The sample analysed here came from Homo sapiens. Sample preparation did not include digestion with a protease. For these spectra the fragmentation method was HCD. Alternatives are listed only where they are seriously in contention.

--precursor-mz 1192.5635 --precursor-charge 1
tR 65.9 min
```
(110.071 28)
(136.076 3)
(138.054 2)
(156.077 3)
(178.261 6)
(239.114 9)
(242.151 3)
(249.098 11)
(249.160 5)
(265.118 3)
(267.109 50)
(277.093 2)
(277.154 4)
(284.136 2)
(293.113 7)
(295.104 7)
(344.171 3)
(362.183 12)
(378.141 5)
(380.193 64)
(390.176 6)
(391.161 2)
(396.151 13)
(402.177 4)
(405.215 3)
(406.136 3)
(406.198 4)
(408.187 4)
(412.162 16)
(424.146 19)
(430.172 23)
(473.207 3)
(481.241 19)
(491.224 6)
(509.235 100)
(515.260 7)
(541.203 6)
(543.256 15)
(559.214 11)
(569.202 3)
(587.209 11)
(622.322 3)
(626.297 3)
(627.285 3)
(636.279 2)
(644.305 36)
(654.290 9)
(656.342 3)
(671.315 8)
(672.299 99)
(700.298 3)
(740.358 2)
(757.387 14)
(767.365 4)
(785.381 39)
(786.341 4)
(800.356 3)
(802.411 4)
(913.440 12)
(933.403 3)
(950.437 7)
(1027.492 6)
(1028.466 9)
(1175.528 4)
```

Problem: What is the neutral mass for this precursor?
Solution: 1191.556 Da. Working: subtract the proton mass 1.00728 from the m/z, then multiply by 1.

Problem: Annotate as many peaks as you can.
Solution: y3 +QNF (408.19); y7 (950.44); b3 +LEH (380.19); b4 +E (509.24); b5 +Y (672.30); b6 +I (785.38); b7 +Q (913.44); b8 +N (1027.49); y3-H2O (390.18); y7-NH3 (933.40); b4-H2O (491.22); b5-H2O (654.29); a4 (481.24); a5 (644.31); a6 (757.39); precursor-NH3 (1175.53); internal EH-CO (239.11); internal IQ (242.15); internal EH-H2O (249.10); internal YI-CO (249.16); internal EY-CO (265.12); internal EH (267.11); internal YI (277.15); internal EY (293.11); internal EHE-H2O (378.14); internal EHE (396.15); internal YIQ (405.22); internal EYI (406.20); internal HEY-H2O (412.16); internal HEY (430.17); internal HEYI (543.26); internal EHEY (559.21); imm H (110.07); imm Y (136.08)

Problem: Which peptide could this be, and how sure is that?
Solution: LEHEYIQNF
ID confidence: secure

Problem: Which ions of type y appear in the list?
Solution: y3 and y7.